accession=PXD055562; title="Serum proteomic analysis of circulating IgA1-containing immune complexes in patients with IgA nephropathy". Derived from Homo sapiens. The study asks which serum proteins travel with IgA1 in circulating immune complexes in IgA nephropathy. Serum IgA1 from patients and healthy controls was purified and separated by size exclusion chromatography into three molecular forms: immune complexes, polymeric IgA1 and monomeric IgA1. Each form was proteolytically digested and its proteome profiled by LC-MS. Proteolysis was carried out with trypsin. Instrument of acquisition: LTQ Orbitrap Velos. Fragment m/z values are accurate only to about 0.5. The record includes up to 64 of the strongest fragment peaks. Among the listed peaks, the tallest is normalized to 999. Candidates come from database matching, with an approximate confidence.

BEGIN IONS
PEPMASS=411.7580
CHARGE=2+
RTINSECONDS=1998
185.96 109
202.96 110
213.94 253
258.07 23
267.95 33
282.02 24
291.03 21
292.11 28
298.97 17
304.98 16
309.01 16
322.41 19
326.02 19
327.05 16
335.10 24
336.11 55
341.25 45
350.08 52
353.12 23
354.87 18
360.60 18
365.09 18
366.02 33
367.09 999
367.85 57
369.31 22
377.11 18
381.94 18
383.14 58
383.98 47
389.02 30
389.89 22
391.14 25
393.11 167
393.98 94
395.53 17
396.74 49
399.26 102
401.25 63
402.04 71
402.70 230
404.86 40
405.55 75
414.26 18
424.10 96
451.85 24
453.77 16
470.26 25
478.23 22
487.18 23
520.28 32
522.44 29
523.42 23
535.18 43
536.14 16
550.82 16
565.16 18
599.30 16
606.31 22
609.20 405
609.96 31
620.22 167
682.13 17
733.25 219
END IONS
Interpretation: NVPLPVIA
Confidence: fairly confident
PTMs: none | Formula: C39H67N9O10 | Theoretical neutral mass: 821.5011 Da | Error: +0.4 ppm | Intensity explained: 38% | Bond coverage: 4 of 7 | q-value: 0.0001 | Measured neutral mass: 821.501 Da
Interpreted peaks: 185.96 [a2], 202.96 [y2], 213.94 [b2], 399.26 [y4], 402.70 [precursor-H2O 2+], 424.10 [b4], 609.20 [y6], 620.22 [b6], 733.25 [b7]